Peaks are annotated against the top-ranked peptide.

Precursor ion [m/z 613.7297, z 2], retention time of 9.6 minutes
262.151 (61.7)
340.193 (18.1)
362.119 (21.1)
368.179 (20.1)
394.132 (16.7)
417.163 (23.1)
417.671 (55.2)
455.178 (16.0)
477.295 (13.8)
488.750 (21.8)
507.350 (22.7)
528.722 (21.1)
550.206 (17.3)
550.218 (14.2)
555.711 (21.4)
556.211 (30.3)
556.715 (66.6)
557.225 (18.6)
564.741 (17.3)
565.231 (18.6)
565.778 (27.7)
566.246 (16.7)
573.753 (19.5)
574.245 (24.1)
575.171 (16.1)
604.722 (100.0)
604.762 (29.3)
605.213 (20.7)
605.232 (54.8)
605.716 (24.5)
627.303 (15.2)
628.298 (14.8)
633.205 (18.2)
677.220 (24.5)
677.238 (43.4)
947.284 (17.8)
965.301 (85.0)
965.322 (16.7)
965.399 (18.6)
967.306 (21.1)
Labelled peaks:
ion	m/z
y2	262.15
y5	677.22
y6^2	417.16
y8^2	556.21
b3	394.13
b4	550.22
b7	965.30
b7-H2O	947.28
precursor-H3PO4^2	564.74
precursor-H2O^2	604.72
precursor-NH3^2	605.21
precursor-NH3^2 isotope	605.72
Top hit: DYDRGY[+79.9663]DSR, probability 95%
Mods: phosphorylation on Y6; Chemical formula: C47H68N15O22P; Protein: Eukaryotic translation initiation factor 4B (EIF4B, P23588); Organism: Homo sapiens; Order not shown by the fragments: Y2-D3, G5-D7, S8-R9

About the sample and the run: Source species: Homo sapiens. Sample details: strain: HEK293T; material: cell lysate; extract: TiO2 phosphopeptide enrichment. Protein digestion was performed with trypsin.